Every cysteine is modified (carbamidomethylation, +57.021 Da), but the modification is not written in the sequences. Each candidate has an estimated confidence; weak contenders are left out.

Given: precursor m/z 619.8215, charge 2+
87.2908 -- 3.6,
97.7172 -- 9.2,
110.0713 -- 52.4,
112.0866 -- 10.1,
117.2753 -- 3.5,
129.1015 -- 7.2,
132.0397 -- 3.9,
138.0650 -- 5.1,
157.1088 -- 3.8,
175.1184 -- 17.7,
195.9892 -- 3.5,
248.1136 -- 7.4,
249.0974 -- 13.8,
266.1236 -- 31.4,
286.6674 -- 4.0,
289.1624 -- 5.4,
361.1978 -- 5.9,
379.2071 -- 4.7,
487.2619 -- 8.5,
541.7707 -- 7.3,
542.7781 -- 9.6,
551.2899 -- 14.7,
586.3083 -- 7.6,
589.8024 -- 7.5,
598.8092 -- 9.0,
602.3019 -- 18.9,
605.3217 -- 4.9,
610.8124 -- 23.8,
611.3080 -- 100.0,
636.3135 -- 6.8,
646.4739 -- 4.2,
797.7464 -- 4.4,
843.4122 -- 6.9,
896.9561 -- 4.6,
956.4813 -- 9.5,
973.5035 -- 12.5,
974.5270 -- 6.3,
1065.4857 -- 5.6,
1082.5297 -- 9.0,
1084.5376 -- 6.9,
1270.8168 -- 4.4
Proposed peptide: HQLQEASRNR
ID confidence: 0.99
Modified residues: none; Precursor mass error: +0.7 ppm; Cleavages seen: 6 of 9; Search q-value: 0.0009; Source protein: Clustered mitochondria protein homolog (CLUH, O75153); Residues the ladder does not order: Q4-E5, A6-R8
Ions assigned:
110.0713 → Imm-H
112.0866 → Imm-R-NH3
157.1088 → y1-H2O
175.1184 → y1
248.1136 → b2-H2O
249.0974 → b2-NH3
266.1236 → b2
289.1624 → y2
361.1978 → b3-H2O
379.2071 → b3
487.2619 → y8++
542.7781 → y9-NH3++
551.2899 → y9++
586.3083 → y5-NH3
610.8124 → p-H2O++
611.3080 → p-NH3++
636.3135 → b5
843.4122 → y7-NH3
956.4813 → y8-NH3
973.5035 → y8
1084.5376 → y9-NH3

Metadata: Species in the dataset: Homo sapiens and Mus musculus. Proteins were cut into peptides with trypsin. Tandem mass spectra were obtained on Q Exactive.